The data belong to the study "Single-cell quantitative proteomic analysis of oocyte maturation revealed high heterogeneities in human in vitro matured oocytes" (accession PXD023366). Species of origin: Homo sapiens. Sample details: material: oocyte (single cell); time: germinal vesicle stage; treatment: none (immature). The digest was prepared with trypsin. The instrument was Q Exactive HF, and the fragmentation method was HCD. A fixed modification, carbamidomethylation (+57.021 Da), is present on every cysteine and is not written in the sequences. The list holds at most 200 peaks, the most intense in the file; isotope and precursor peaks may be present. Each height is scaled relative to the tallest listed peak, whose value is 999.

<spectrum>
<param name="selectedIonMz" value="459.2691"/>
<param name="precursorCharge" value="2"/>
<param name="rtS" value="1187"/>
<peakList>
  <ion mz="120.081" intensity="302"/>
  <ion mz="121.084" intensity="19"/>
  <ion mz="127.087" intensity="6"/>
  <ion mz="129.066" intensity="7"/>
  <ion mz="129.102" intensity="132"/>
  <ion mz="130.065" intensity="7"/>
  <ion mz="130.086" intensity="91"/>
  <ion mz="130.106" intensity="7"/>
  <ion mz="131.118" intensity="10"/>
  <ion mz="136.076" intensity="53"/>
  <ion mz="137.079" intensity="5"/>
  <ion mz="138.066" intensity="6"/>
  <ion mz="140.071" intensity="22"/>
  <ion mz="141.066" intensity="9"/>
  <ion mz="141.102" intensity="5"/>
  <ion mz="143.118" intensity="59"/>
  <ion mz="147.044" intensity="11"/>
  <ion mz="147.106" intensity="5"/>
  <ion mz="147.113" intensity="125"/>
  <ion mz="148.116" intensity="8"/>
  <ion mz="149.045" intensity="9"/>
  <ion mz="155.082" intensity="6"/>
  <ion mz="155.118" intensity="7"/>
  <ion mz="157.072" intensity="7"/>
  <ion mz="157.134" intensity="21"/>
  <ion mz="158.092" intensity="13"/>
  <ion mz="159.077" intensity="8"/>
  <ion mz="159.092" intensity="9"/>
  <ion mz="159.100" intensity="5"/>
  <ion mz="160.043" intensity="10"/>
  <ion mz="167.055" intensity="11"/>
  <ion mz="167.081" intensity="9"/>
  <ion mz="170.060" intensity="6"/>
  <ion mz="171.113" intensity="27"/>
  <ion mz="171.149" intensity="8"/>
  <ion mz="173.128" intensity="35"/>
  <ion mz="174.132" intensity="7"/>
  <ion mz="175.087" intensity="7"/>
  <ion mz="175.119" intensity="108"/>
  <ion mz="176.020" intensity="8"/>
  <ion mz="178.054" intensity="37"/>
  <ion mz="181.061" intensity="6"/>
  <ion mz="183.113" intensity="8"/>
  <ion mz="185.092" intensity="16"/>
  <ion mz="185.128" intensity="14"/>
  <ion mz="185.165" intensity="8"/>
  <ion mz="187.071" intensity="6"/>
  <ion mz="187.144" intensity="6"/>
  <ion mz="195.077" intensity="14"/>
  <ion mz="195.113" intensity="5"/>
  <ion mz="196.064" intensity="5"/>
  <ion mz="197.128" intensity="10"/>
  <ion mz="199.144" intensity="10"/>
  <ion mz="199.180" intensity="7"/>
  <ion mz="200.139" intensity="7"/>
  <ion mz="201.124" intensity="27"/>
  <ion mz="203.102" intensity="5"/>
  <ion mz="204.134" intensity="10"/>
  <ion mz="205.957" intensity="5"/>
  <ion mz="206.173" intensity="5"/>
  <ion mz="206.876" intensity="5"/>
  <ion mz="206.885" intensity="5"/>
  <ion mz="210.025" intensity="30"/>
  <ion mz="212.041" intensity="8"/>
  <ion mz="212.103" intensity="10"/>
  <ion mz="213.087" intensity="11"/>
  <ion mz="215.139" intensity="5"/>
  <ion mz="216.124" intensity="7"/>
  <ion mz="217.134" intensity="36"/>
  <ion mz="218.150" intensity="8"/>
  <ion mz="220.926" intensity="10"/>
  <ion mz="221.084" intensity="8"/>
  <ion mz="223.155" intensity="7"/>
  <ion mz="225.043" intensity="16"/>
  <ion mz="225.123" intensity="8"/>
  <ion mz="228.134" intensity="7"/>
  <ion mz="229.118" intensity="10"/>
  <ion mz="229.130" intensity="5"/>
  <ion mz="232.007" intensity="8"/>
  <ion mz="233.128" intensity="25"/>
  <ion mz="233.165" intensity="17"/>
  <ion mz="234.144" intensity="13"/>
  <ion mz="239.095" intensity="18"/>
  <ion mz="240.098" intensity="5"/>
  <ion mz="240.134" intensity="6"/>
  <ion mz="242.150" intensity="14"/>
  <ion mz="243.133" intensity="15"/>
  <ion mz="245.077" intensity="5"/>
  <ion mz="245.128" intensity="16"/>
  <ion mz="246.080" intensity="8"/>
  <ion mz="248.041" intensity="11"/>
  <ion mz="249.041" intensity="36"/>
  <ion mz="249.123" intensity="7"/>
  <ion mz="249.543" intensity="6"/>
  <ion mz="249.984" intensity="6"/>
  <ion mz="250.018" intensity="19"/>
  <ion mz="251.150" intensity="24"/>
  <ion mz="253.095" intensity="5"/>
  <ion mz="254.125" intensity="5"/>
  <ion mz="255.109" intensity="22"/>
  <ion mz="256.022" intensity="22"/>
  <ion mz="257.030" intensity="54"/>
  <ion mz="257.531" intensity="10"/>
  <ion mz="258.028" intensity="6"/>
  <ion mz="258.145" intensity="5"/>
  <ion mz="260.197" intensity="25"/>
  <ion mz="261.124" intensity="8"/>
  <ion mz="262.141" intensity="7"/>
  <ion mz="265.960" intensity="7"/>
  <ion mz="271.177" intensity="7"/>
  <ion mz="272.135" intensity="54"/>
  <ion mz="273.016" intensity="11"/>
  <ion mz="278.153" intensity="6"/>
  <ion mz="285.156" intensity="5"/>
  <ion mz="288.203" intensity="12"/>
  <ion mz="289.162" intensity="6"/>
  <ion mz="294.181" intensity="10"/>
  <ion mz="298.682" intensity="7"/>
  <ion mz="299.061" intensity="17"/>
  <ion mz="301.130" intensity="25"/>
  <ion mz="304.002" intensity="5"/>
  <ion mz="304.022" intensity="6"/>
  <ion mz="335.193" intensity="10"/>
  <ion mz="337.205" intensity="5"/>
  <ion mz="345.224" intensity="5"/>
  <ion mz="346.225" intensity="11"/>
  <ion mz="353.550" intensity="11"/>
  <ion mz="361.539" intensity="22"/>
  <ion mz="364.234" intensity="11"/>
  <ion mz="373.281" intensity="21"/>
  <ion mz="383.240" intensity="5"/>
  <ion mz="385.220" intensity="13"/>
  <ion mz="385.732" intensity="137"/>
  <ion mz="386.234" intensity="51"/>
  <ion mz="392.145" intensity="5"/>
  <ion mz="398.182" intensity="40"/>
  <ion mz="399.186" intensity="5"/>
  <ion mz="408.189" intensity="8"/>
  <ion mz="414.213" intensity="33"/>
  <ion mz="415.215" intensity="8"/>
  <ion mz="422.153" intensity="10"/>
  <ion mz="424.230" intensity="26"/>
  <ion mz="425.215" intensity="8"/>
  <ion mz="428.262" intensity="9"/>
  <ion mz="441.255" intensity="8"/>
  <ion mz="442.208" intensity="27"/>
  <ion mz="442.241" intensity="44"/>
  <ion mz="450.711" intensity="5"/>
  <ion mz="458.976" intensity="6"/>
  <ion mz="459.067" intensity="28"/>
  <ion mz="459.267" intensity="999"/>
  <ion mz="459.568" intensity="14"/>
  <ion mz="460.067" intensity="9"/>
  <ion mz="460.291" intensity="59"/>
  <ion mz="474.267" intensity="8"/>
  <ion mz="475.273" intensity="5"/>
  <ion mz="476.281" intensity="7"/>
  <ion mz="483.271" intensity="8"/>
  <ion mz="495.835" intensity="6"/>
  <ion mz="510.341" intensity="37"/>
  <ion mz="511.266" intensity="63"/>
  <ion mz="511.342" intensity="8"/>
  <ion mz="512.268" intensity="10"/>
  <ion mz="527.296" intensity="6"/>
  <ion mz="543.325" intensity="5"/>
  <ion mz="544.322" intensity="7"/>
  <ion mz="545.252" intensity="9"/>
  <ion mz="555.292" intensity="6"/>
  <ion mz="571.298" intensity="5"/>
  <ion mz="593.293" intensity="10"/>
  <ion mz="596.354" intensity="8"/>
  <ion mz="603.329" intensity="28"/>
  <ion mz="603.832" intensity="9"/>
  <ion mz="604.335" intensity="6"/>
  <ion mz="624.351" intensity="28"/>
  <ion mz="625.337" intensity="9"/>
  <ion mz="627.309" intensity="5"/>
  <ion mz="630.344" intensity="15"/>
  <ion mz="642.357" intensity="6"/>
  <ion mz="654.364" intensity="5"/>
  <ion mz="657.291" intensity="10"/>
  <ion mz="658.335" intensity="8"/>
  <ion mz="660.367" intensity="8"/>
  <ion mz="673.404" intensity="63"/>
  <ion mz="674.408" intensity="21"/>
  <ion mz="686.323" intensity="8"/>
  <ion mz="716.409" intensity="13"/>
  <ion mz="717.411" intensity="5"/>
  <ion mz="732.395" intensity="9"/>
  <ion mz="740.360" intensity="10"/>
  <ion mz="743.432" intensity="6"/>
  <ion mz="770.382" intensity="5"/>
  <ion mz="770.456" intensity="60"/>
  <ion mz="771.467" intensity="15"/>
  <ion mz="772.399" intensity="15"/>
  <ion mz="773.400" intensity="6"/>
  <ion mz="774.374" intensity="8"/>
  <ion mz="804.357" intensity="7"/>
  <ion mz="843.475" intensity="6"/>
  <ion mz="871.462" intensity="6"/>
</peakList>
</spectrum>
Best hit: FPYHLIK - confident, 99%
PTMs: none | Chemical formula: C47H68N10O9 | Calculated mass: 916.5171 Da | Precursor error: +7.2 ppm | Backbone bonds with an ion: 6 of 6 | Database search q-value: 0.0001 | Source protein: Gametocyte-specific factor 1 (GTSF1, Q8WW33) | Taxon: Homo sapiens | Order taken from the database: none
Peak labels: 147.11: y1; 260.20: y2; 373.28: y3; 510.34: y4; 673.40: y5; 337.21: y5++; 770.46: y6; 385.73: y6++; 245.13: b2; 408.19: b3; 545.25: b4; 658.34: b5; 129.10: y1-H2O; 130.09: y1-NH3; 217.13: a2; 630.34: a5; 459.27: precursor++; 364.23: internal-HLI; 398.18: internal-PYH; 414.21: internal-YHL; 511.27: internal-PYHL; 527.30: internal-YHLI; 624.35: internal-PYHLI; 120.08: immonium F; 136.08: immonium Y; 121.08: immonium F iso1; 130.11: y1-H2O iso1; 137.08: immonium Y iso1; 148.12: y1 iso1; 386.23: y6++ iso1; 399.19: internal-PYH iso1; 415.22: internal-YHL iso1; 511.34: y4 iso1; 512.27: internal-PYHL iso1; 674.41: y5 iso1